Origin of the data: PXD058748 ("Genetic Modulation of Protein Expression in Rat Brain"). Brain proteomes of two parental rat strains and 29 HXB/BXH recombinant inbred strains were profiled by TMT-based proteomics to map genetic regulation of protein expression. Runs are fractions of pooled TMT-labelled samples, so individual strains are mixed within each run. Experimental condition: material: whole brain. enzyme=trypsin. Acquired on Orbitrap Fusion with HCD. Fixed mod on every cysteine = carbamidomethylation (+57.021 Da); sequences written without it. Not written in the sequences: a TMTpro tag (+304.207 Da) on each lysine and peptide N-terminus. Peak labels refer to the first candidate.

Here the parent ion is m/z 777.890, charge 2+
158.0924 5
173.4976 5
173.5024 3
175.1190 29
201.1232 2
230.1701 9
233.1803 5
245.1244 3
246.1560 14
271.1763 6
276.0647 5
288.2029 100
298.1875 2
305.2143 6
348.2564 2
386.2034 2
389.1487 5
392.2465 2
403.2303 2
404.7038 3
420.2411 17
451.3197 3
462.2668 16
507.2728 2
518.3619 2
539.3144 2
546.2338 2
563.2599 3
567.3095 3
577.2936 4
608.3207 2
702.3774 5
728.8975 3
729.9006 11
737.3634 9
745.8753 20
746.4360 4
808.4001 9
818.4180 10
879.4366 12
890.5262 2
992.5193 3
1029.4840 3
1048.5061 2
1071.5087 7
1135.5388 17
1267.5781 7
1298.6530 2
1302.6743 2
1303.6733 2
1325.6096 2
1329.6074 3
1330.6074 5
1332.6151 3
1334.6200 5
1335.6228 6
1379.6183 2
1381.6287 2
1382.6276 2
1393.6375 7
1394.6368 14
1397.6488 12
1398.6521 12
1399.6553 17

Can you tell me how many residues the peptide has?
The peptide is 11 residues long.

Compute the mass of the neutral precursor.
1553.765 Da, which is the difference m/z − 1.00728 multiplied by 2.

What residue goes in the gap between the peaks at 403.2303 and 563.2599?
The difference is 160.0296, which corresponds to cysteine (C) with carbamidomethylation, residue mass 160.0306.

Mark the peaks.
175.1190 y1 +R
288.2029 y2 +I
403.2303 y3 +D
563.2599 y4 +C
818.4180 y7 +AAI
1048.5061 y9 +TE
1135.5388 y10 +S
420.2411 b1 +D
507.2728 b2 +S
608.3207 b3 +T
737.3634 b4 +E
808.4001 b5 +A
879.4366 b6 +A
992.5193 b7 +I
1267.5781 b9 +CD
158.0924 y1-NH3
271.1763 y2-NH3
386.2034 y3-NH3
546.2338 y4-NH3
392.2465 a1
276.0647 internal-CD
389.1487 internal-ICD
305.2143 cleaved tag

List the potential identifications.
DSTEAAICDIR - confident, 99%

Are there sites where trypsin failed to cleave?
No missed cleavages.

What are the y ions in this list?
y1, y2, y3, y4, y7, y9 and y10.